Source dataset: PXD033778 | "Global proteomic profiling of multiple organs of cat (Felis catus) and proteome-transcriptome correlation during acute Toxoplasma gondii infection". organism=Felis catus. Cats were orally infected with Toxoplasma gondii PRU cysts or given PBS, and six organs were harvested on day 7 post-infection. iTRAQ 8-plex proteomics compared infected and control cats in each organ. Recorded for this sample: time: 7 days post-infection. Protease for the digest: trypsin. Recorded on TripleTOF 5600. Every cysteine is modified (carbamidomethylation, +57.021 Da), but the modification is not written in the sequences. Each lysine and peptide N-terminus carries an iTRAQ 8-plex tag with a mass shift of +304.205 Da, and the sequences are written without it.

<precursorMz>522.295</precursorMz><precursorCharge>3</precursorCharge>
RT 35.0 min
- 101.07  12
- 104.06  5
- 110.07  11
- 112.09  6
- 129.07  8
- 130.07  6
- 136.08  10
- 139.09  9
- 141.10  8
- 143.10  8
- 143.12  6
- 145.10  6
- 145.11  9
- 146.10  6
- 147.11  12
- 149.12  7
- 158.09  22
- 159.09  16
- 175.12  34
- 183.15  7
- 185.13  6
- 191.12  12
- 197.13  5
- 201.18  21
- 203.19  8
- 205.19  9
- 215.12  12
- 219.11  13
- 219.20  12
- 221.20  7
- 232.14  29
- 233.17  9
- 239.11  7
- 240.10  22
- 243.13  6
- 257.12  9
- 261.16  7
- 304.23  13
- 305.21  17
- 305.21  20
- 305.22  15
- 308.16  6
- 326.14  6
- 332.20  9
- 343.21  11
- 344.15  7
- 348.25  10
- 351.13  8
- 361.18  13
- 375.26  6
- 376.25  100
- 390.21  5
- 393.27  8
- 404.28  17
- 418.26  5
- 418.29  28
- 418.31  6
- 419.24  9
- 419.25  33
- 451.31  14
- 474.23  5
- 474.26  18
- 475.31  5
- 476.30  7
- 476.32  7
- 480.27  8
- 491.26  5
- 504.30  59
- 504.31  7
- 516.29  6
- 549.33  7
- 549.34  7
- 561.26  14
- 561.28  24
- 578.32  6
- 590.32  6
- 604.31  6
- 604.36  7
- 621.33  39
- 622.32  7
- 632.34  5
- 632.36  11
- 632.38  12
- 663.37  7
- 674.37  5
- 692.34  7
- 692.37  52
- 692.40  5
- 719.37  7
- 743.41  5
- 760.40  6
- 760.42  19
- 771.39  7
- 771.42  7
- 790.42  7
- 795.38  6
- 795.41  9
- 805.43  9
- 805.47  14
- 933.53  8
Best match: AQQQLAFLEGR (firm, 99%)
PTMs: only the fixed ones
Formula: C62[13C]7H113N20[15N]O20
Cleavages seen: 10 of 10
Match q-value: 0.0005
Protein's organism: Felis catus
Measured neutral mass: 1563.863 Da
Fragment ions:
101.07	immonium Q
158.09	y1-NH3
175.12	y1
215.12	y2-NH3
232.14	y2
305.21	cleaved tag
332.20	internal LAF
344.15	y3-NH3
348.25	a1
361.18	y3
376.25	b1
474.26	y4
476.32	a2
504.31	b2
516.29	prec-H2O 3+
604.31	y5-NH3
604.36	a3
621.33	y5
632.36	b3
674.37	y6-H2O
692.37	y6
743.41	b4-NH3
760.42	b4
805.47	y7
933.53	y8